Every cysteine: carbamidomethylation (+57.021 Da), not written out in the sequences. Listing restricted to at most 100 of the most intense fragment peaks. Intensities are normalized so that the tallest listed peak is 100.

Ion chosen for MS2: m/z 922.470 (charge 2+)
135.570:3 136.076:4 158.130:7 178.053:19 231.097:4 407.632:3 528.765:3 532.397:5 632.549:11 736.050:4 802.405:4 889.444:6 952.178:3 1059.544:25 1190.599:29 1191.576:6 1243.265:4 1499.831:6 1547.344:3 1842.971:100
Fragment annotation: 802.41 y7; 889.44 y8 +S; 1059.54 y10 +GL; 1190.60 y11 +M; 231.10 b2 +TE
Best candidate: TENPVIMGLSSQNGQLR
Reliability: 90%
Alternatives: n/a
Elemental formula: C76H130N24O27S
Monoisotopic mass: 1842.9258 Da
Protein match: Probable ATP-dependent RNA helicase DDX6 (DDX6, P26196)
Position in protein: 6-22
Protein's organism: Homo sapiens
Measured neutral mass: 1842.925 Da
Order not shown by the fragments: T1-E2, N3-I6, G8-L9, S11-R17

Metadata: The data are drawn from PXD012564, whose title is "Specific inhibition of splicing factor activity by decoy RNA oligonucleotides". The origin of the sample is Homo sapiens. Conditions of this sample: strain: HEK293; material: nuclear extract; extract: biotinylated RNA oligonucleotide pull-down. Proteins were subjected to digestion with trypsin. Source instrument: Q Exactive. Note that fragments of known charge are reported as if singly charged.